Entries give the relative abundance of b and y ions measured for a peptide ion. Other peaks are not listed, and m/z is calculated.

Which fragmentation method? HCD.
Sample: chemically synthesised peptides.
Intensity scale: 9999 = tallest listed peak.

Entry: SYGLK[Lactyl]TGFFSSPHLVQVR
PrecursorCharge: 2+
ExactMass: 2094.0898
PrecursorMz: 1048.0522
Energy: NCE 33
mz_values: [175.119, 251.103, 274.187, 308.124, 402.246, 421.208, 501.314, 585.325, 614.398, 687.370, 737.894, 751.457, 837.952, 848.510, 935.542, 1022.574, 1169.643, 1316.711, 1373.732, 1474.780, 1674.896]
intensity_values: [2457, 2123, 759, 7587, 4250, 1169, 3191, 529, 1632, 364, 1070, 782, 1377, 8178, 3457, 5673, 6279, 2326, 9999, 9862, 2311]
assignment: ["y1", "b2", "y2", "b3", "y3", "b4", "y4", "y10(2+)", "y5", "y12(2+)", "y13(2+)", "y6", "y14(2+)", "y7", "y8", "y9", "y10", "y11", "y12", "y13", "y14"]

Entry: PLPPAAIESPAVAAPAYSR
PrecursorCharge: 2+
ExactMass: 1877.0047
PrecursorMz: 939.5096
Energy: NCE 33
mz_values: [175.119, 211.144, 476.287, 593.304, 664.341, 666.351, 735.378, 737.388, 785.915, 834.441, 834.447, 876.483, 1002.537, 1089.569, 1218.611, 1331.695, 1402.733, 1473.770, 1570.822, 1667.875]
intensity_values: [2029, 2763, 1741, 972, 522, 559, 724, 345, 546, 9999, 9999, 3322, 4741, 3073, 3645, 1417, 934, 545, 1847, 768]
assignment: ["y1", "b2", "b5", "y5", "y6", "y13(2+)", "y7", "y15(2+)", "y16(2+)", "y17(2+)", "y8", "b9", "y10", "y11", "y12", "y13", "y14", "y15", "y16", "y17"]

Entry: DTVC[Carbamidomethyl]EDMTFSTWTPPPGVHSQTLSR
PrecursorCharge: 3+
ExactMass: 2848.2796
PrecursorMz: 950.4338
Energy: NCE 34
mz_values: [175.119, 217.082, 316.150, 375.235, 414.720, 476.181, 541.291, 589.817, 604.341, 638.344, 691.373, 828.432, 984.522, 1000.005, 1081.575, 1178.628, 1275.680, 1376.728]
intensity_values: [2607, 1734, 554, 385, 536, 446, 2776, 7763, 395, 7529, 1328, 1625, 781, 343, 3535, 4194, 9999, 1637]
assignment: ["y1", "b2", "b3", "y3", "y7(2+)", "b4", "y10(2+)", "y11(2+)", "y5", "y12(2+)", "y6", "y7", "y9", "y18(2+)", "y10", "y11", "y12", "y13"]

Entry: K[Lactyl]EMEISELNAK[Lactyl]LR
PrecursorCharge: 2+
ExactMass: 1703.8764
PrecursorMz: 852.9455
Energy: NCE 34
mz_values: [175.119, 288.203, 488.319, 559.356, 609.290, 673.399, 1032.492, 1146.535, 1217.572, 1504.768, 1530.772]
intensity_values: [9999, 451, 782, 962, 706, 3833, 2561, 1429, 1974, 716, 3308]
assignment: ["y1", "y2", "y3", "y4", "b10(2+)", "y5", "b8", "b9", "b10", "y12", "b12"]

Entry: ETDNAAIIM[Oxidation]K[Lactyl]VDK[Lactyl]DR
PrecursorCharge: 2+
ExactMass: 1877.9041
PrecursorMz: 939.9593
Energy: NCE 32
mz_values: [175.119, 231.098, 290.146, 346.124, 460.167, 490.262, 531.205, 582.800, 602.242, 605.289, 704.357, 715.326, 767.401, 875.438, 904.473, 1051.509, 1164.593, 1175.561, 1348.714]
intensity_values: [9999, 1471, 591, 150, 1112, 2055, 3818, 2044, 2481, 1428, 2202, 1612, 867, 4401, 475, 3379, 5195, 284, 3332]
assignment: ["y1", "b2", "y2", "b3", "b4", "y3", "b5", "y8(2+)", "b6", "y4", "y5", "b7", "y12(2+)", "y14(2+)", "y6", "y7", "y8", "b10", "y10"]

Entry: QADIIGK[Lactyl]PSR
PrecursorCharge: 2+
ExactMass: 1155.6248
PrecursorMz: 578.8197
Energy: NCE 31
mz_values: [175.119, 200.103, 262.151, 308.674, 315.130, 359.204, 365.216, 428.214, 541.298, 559.320, 598.320, 616.341, 729.425, 798.436, 842.509, 957.536, 1028.573]
intensity_values: [2081, 1682, 154, 57, 2527, 3891, 601, 612, 185, 2937, 142, 9999, 7817, 33, 1422, 3164, 616]
assignment: ["y1", "b2", "y2", "y5(2+)", "b3", "y3", "y6(2+)", "b4", "b5", "y4", "b6", "y5", "y6", "b7", "y7", "y8", "y9"]

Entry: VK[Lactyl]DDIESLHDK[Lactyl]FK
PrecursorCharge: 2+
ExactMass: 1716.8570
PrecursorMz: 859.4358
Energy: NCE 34
mz_values: [147.113, 294.181, 300.192, 415.219, 494.297, 530.246, 609.324, 746.383, 859.467, 946.499, 1075.542, 1188.626, 1303.653, 1418.680]
intensity_values: [1750, 320, 749, 256, 266, 259, 390, 763, 9999, 707, 844, 347, 440, 1232]
assignment: ["y1", "y2", "b2", "b3", "y3", "b4", "y4", "y5", "y6", "y7", "y8", "y9", "y10", "y11"]

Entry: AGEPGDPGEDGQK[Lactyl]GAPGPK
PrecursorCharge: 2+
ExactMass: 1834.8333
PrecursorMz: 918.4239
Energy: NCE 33
mz_values: [129.066, 147.113, 244.166, 258.108, 301.187, 355.161, 398.240, 412.183, 527.210, 845.371, 1424.665, 1481.687]
intensity_values: [2578, 9999, 1319, 1611, 2507, 1203, 2954, 1777, 1025, 1063, 3037, 2632]
assignment: ["b2", "y1", "y2", "b3", "y3", "b4", "y4", "b5", "b6", "b18(2+)", "y14", "y15"]

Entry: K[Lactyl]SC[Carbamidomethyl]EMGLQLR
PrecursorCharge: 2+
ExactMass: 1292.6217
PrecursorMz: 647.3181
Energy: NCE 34
mz_values: [175.119, 288.155, 288.203, 416.262, 529.346, 586.367, 717.408, 846.450]
intensity_values: [9999, 3772, 1925, 2479, 938, 8119, 8324, 7416]
assignment: ["y1", "b2", "y2", "y3", "y4", "y5", "y6", "y7"]

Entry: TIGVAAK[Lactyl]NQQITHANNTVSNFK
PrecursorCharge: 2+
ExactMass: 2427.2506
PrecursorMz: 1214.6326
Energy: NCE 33
mz_values: [147.113, 215.139, 272.160, 294.181, 371.229, 408.224, 442.266, 495.256, 513.303, 594.325, 695.372, 809.415, 810.429, 827.462, 858.427, 923.458, 955.521, 958.485, 994.003, 994.495, 1083.579, 1107.567, 1131.554, 1232.602, 1345.686, 1434.770, 1473.745, 1505.807, 1601.803, 1619.850, 1715.846, 1915.962, 1934.009, 1986.999]
intensity_values: [1020, 3974, 9999, 3630, 2169, 2340, 1549, 9677, 925, 1944, 1715, 1676, 879, 662, 762, 3559, 695, 699, 873, 6274, 698, 1872, 5849, 7480, 2771, 1200, 1836, 565, 1042, 704, 3491, 1244, 602, 784]
assignment: ["y1", "b2", "b3", "y2", "b4", "y3", "b5", "y4", "b6", "y5", "y6", "y7", "b15(2+)", "b8", "y15(2+)", "y8", "b9", "y16(2+)", "y17(2+)", "y9", "b10", "y20(2+)", "y10", "y11", "y12", "b13", "y13", "b14", "y14", "b15", "y15", "y16", "b18", "y17"]

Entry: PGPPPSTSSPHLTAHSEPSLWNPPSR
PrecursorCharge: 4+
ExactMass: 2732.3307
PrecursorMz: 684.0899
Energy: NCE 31
mz_values: [155.081, 175.119, 228.632, 252.134, 262.151, 285.653, 349.187, 359.204, 435.235, 456.257, 493.244, 517.923, 521.751, 527.277, 533.272, 560.937, 570.299, 591.799, 610.308, 622.299, 635.315, 659.994, 664.336, 703.844, 732.865, 734.363, 739.363, 756.379, 776.381, 789.887, 792.385, 795.724, 808.384, 828.075, 840.902, 869.463, 879.433, 889.429, 905.436, 914.958, 932.945, 963.484, 989.487, 1042.495, 1050.516, 1053.548, 1082.526, 1101.040, 1139.548, 1155.579, 1182.590, 1193.083, 1236.601, 1241.609, 1327.664, 1406.681, 1691.850]
intensity_values: [9550, 3266, 3342, 1509, 110, 796, 1269, 599, 498, 9999, 79, 179, 146, 3105, 249, 796, 8022, 228, 394, 444, 157, 224, 525, 420, 159, 210, 498, 3886, 339, 601, 715, 238, 96, 1271, 1987, 1400, 115, 467, 559, 214, 1072, 223, 1055, 404, 281, 4804, 335, 48, 384, 205, 55, 998, 355, 1188, 321, 62, 121]
assignment: ["b2", "y1", "y4(2+)", "b3", "y2", "y5(2+)", "b4", "y3", "y7(2+)", "y4", "y13(3+)", "b16(3+)", "b11(2+)", "y9(2+)", "b6", "b17(3+)", "y5", "y10(2+)", "y16(3+)", "b19(3+)", "y11(2+)", "b20(3+)", "b14(2+)", "y12(2+)", "b15(2+)", "y20(3+)", "y13(2+)", "y6", "b16(2+)", "y14(2+)", "b23(3+)", "y22(3+)", "b9", "y23(3+)", "b17(2+)", "y7", "y25(3+)", "b18(2+)", "b10", "y16(2+)", "b19(2+)", "y17(2+)", "b20(2+)", "b11", "y19(2+)", "y9", "b21(2+)", "y20(2+)", "b22(2+)", "b12", "y10", "y22(2+)", "b24(2+)", "y23(2+)", "b14", "y12", "y15"]

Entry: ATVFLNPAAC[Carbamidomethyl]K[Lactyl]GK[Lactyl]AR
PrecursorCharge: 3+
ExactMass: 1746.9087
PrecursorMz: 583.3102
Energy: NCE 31
mz_values: [173.092, 175.119, 246.156, 272.160, 419.229, 432.224, 446.272, 467.742, 503.261, 503.294, 532.313, 646.356, 651.829, 738.885, 814.446, 1005.515]
intensity_values: [1435, 9999, 2600, 1710, 1348, 109, 394, 166, 571, 9398, 660, 2219, 69, 593, 575, 326]
assignment: ["b2", "y1", "y2", "b3", "b4", "y6(2+)", "y3", "y7(2+)", "y8(2+)", "y4", "b5", "b6", "b12(2+)", "y12(2+)", "b8", "y8"]

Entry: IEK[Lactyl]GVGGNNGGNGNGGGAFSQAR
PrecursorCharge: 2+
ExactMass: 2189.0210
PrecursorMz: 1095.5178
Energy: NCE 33
mz_values: [175.119, 243.134, 246.156, 374.215, 443.250, 461.247, 500.271, 608.315, 679.352, 736.374, 793.395, 850.417, 964.460, 1021.481, 1192.545, 1249.567]
intensity_values: [4426, 1310, 1972, 1880, 4184, 5375, 1733, 4296, 1252, 1466, 3781, 4978, 2209, 9999, 1693, 4758]
assignment: ["y1", "b2", "y2", "y3", "b3", "y4", "b4", "y5", "y6", "y7", "y8", "y9", "y10", "y11", "y13", "y14"]

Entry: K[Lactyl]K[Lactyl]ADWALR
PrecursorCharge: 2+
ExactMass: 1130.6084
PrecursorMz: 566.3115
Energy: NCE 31
mz_values: [175.119, 288.203, 359.240, 387.195, 401.239, 479.256, 545.319, 587.304, 660.346, 731.383, 773.383, 931.500, 957.504]
intensity_values: [4314, 1733, 1527, 135, 3503, 111, 3942, 867, 2763, 9999, 183, 4406, 90]
assignment: ["y1", "y2", "y3", "b5(2+)", "b2", "b7(2+)", "y4", "b4", "y5", "y6", "b5", "y7", "b7"]